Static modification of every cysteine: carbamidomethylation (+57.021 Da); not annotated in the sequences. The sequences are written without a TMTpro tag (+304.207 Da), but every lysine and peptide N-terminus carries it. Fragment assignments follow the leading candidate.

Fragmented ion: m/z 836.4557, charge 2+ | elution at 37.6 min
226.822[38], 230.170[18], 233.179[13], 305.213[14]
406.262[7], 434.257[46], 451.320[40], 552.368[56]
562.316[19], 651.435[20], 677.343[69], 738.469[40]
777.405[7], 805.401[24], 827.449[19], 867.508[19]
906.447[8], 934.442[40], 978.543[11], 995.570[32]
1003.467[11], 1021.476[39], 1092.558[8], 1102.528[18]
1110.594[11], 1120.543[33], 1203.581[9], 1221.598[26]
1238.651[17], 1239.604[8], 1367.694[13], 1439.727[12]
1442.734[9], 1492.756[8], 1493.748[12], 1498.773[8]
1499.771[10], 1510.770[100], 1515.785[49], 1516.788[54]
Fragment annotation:
677.343,b3
552.368,y2
434.257,b1
934.442,b5
738.469,y4
451.320,y1
1021.476,b6
1120.543,b7
995.570,y6
1221.598,b8
805.401,b4
651.435,y3
827.449,parent-H2O++
562.316,b2
867.508,y5
1102.528,b7-H2O
1238.651,y8
305.213,intact tag
978.543,y6-NH3
1110.594,y7
1003.467,b6-H2O
1203.581,b8-H2O
906.447,a5
777.405,a4
406.262,a1
Putative peptide: EQDQESVTK (99%)
Mods: only the fixed ones
Elemental formula: C58[13C]14H120N14[15N]4O26
Error: -0.2 ppm
Intensity explained: 64%
Backbone bonds with an ion: 8 of 8
Precursor neutral mass: 1670.897 Da

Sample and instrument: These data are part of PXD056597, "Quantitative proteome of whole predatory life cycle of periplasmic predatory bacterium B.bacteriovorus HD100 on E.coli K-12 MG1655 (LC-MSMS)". Sample species: Bdellovibrio bacteriovorus HD100. Conditions of this sample: strain: HD100 and K-12 MG1655; material: cell pellet; genotype: wild type; medium: Ca/HEPES buffer. Enzyme: trypsin. The measurements were made on Orbitrap Fusion Lumos.